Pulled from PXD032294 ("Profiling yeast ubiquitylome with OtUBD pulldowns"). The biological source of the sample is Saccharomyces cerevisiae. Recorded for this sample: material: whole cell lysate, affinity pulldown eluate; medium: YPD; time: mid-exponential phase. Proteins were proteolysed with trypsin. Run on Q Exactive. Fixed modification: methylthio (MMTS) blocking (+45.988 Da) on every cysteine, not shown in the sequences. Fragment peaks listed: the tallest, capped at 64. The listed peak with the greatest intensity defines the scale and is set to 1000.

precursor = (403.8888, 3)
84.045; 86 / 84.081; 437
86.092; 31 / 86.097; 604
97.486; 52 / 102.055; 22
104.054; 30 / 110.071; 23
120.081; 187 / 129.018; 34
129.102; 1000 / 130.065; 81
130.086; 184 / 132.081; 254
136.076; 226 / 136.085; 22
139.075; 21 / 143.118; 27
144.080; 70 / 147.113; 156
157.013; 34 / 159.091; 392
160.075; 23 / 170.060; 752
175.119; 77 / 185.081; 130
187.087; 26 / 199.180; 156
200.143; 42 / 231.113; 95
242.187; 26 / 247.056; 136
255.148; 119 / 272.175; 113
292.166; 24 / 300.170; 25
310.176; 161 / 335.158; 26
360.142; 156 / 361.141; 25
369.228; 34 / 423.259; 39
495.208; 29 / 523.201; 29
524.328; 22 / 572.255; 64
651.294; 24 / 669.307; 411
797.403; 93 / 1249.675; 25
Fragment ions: y1 +K at 147.113 | y2 +Y at 310.176 | y3 +I at 423.259 | y4 +C at 572.255 | y5 +P at 669.307 | y5^2 at 335.158 | y6 +K at 797.403 | b2 +WL at 300.170 | y1-18 at 129.102 | y1-17 at 130.086 | y2-18 at 292.166 | a2 at 272.175 | internal PCI at 360.142 | internal PCIY at 523.201 | K-17 immonium at 84.081 | L/I immonium at 86.097 | Y immonium at 136.076 | W immonium at 159.091
First choice: WLLKPCIYK
Est. probability: 99%
Runners-up: none close
Modified residues: only the fixed ones
Elemental formula: C59H92N12O11S2
Precursor mass error: -0.3 ppm
Explained intensity: 60%
Bond coverage: 7 of 8
Source protein: 25S rRNA (adenine(645)-N(1))-methyltransferase (RRP8, P38961)
Residues: 382-390
Order taken from the database: W1-L2